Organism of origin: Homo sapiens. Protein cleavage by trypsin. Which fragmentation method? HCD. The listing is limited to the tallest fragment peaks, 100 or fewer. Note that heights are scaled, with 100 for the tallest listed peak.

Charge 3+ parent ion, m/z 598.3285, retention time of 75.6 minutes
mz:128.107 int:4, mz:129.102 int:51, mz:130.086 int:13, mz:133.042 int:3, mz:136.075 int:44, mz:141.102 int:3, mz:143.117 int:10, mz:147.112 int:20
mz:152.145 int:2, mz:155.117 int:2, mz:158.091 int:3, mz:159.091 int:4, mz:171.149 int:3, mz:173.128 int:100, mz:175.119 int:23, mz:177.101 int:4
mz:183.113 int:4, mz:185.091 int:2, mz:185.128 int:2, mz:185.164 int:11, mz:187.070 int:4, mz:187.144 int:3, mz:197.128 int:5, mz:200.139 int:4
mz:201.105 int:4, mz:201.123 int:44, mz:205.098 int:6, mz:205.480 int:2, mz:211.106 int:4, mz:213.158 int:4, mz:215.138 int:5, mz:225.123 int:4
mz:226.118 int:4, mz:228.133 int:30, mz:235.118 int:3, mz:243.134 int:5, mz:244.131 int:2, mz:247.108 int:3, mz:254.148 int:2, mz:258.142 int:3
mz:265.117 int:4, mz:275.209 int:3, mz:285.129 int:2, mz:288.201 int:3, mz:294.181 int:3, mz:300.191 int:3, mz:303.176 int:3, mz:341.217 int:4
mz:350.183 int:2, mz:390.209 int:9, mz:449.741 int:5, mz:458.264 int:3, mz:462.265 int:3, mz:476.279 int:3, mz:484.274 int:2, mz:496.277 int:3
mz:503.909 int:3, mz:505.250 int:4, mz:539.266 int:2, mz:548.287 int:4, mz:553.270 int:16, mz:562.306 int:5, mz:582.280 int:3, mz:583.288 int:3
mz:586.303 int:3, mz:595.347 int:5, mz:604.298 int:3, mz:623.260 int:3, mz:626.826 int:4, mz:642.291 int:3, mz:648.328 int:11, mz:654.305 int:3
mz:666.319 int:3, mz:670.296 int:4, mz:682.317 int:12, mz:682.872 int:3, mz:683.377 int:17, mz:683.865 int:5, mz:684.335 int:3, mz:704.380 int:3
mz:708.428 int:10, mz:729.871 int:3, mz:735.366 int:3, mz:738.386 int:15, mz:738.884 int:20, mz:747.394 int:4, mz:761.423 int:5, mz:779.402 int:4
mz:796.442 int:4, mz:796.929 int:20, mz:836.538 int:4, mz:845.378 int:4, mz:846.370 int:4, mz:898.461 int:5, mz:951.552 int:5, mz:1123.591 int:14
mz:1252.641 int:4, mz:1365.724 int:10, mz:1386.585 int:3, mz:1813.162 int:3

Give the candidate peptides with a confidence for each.
TVVQLEGDN(+0.98)KLVTTFK
Reliability: very high, 99%
Competing matches: none found

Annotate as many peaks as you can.
a2 at 173.13, y1-H2O at 129.10, b2 at 201.12, int. VQ at 228.13, y1 at 147.11, y14^2 at 796.93, y13-NH3^2 at 738.88, y13-H2O^2 at 738.39, y10 at 1123.59, y1-NH3 at 130.09, int. LV-CO at 185.16, y6 at 708.43, y12 at 1365.72, y10^2 at 562.31, int. LE at 243.13, int. LE-CO at 215.14, y8 at 951.55, y5 at 595.35, int. LV at 213.16, int. EG at 187.07, y11^2 at 626.83, y11 at 1252.64, b2-H2O at 183.11, int. LE-H2O at 225.12, int. VQ-CO at 200.14, y13^2 at 747.39, int. VQL at 341.22, b3 at 300.19, y4 at 496.28, y8^2 at 476.28, y2 at 294.18, int. N(+0.98)K at 244.13

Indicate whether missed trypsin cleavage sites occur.
Count: 1. Location: after K10.

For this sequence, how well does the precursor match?
Against the calculated m/z of 598.3279, the error is +1.0 ppm.